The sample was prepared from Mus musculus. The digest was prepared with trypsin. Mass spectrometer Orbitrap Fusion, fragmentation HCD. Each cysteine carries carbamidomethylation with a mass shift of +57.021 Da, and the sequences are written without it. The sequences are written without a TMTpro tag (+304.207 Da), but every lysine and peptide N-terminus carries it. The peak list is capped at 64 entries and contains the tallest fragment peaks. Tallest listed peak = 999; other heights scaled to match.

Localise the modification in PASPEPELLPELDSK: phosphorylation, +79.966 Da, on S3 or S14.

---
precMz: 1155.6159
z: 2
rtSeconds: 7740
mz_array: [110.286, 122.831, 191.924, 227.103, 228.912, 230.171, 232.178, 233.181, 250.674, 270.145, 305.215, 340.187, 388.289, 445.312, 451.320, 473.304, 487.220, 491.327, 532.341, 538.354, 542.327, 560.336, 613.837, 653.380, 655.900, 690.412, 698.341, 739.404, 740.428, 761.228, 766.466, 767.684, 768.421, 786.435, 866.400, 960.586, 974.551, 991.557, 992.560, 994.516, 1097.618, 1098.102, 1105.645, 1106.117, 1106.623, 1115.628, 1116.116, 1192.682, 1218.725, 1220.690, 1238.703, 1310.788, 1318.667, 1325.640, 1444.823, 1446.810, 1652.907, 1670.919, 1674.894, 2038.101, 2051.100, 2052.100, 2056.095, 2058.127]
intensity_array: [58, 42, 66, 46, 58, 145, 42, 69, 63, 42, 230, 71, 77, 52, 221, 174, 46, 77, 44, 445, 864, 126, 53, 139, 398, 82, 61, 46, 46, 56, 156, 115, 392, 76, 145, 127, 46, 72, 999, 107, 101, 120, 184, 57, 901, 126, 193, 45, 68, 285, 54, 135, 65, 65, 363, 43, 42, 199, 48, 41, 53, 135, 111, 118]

The modification lies on S3, hence PAS(ph)PEPELLPELDSK. Fits S3, not S14: y2 at 538.354, y6 at 992.560 and y10 at 1444.823.

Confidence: 0.99
Fragment annotation:
m/z 227.103: internal PE
m/z 305.215: whole tag
m/z 340.187: internal PEL
m/z 445.312: a2
m/z 451.320: y1
m/z 473.304: b2
m/z 538.354: y2
m/z 542.327: b3-H3PO4
m/z 653.380: y3
m/z 766.466: y4
m/z 768.421: b5-H3PO4
m/z 866.400: b5
m/z 974.551: y6-H2O
m/z 992.560: y6
m/z 994.516: b7-H3PO4
m/z 1105.645: y7
m/z 1106.623: precursor-H3PO4^2
m/z 1218.725: y8
m/z 1220.690: b9-H3PO4
m/z 1318.667: b9
m/z 1444.823: y10
m/z 1652.907: y12-H2O
m/z 1670.919: y12
m/z 1674.894: b13-H3PO4